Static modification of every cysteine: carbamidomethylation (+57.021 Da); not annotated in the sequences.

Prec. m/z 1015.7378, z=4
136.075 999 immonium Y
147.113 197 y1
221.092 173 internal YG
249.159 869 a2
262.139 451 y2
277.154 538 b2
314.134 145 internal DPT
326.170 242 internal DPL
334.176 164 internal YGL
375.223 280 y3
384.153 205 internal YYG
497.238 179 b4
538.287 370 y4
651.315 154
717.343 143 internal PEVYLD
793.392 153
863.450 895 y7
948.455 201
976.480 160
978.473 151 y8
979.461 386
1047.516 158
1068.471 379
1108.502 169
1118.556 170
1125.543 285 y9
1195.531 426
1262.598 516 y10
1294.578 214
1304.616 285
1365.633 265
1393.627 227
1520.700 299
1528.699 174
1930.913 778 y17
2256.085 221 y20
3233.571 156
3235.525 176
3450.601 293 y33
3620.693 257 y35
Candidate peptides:
1. LYYGLSEGEAAGRPAGPDPLDPTDLNGAHFDPEVYLDK [probable, 90%]
Modified residues: none
Mass error: +1.2 ppm
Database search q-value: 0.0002
Observed mass: 4058.922 Da

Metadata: The digesting enzyme was trypsin. The mass spectrometer was Orbitrap Fusion Lumos.